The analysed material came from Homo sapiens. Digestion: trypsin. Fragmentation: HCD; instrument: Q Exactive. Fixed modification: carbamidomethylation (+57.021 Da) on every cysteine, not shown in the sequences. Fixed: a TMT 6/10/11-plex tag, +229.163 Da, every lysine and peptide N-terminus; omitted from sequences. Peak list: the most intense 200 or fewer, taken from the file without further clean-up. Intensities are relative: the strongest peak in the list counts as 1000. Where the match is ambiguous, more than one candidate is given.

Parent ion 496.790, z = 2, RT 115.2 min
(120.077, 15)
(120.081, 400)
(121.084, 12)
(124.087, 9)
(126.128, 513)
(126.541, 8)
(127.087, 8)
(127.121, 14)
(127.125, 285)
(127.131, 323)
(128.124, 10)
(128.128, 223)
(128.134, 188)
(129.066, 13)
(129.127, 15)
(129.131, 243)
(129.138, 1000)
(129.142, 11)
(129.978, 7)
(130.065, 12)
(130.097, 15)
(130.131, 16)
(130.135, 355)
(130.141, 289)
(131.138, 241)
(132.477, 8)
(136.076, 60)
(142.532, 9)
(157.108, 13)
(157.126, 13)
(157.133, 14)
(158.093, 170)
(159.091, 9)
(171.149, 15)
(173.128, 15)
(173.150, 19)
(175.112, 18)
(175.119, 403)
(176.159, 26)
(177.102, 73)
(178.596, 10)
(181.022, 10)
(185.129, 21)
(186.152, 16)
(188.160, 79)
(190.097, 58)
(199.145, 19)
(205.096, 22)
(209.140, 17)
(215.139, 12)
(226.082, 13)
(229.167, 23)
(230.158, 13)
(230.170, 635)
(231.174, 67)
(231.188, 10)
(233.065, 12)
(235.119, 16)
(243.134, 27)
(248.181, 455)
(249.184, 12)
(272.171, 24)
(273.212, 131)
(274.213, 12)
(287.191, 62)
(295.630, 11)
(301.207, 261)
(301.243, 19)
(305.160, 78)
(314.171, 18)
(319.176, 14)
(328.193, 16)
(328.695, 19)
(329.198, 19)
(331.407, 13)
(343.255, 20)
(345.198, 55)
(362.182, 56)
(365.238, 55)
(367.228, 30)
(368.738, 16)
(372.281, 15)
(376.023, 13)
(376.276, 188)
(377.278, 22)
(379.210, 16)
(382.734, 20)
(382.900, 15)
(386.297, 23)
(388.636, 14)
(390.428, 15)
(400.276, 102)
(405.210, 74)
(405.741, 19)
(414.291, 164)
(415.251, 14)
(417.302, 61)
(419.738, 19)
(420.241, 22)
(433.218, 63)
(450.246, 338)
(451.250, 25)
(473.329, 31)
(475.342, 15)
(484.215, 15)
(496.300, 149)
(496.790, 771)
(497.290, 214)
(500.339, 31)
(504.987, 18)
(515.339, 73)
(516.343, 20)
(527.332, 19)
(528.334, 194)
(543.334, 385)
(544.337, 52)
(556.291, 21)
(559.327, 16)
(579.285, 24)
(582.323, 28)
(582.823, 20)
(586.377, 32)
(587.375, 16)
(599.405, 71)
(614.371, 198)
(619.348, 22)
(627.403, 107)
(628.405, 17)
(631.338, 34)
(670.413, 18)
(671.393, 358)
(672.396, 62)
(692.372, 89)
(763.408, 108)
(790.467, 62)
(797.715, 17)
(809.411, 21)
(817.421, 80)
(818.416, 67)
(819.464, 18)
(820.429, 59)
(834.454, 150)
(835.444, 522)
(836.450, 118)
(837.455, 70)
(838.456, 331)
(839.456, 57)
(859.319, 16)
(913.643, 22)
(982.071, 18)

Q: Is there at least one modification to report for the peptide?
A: No modification to report.

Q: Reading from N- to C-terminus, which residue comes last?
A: R, arginine.

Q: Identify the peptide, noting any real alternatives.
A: AIEAGFR
Est. probability: 0.99

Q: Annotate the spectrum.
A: 175.119 y1, 379.210 y3, 450.246 y4, 579.285 y5, 692.372 y6, 301.207 b1, 414.291 b2, 543.334 b3, 614.371 b4, 671.393 b5, 157.108 y1-H2O, 158.093 y1-NH3, 305.160 y2-NH3, 362.182 y3-NH3, 433.218 y4-NH3, 273.212 a1, 386.297 a2, 515.339 a3, 586.377 a4, 496.790 p++, 129.066 internal AG, 177.102 internal GF-CO, 205.096 internal GF, 215.139 internal IE-CO, 243.134 internal IE, 314.171 internal IEA, 120.081 F immonium, 230.170 intact tag, 126.128 reporter ion, 127.121 reporter ion, 127.125 reporter ion, 127.131 reporter ion, 128.124 reporter ion, 128.128 reporter ion, 128.134 reporter ion, 129.127 reporter ion, 129.131 reporter ion, 129.138 reporter ion, 129.142 reporter ion, 130.131 reporter ion, 130.135 reporter ion, 130.141 reporter ion, 131.138 reporter ion, 121.084 F immonium 13C, 231.174 intact tag 13C, 274.213 a1 13C, 451.250 y4 13C, 497.290 p++ 13C, 516.343 a3 13C, 544.337 b3 13C, 587.375 a4 13C, 672.396 b5 13C

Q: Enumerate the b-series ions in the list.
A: b1, b2, b3, b4 and b5.

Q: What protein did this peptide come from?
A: Aldo-keto reductase family 1 member C1 (AKR1C1, Q04828), residues 41 to 47 (other genes whose proteins hold it: 2).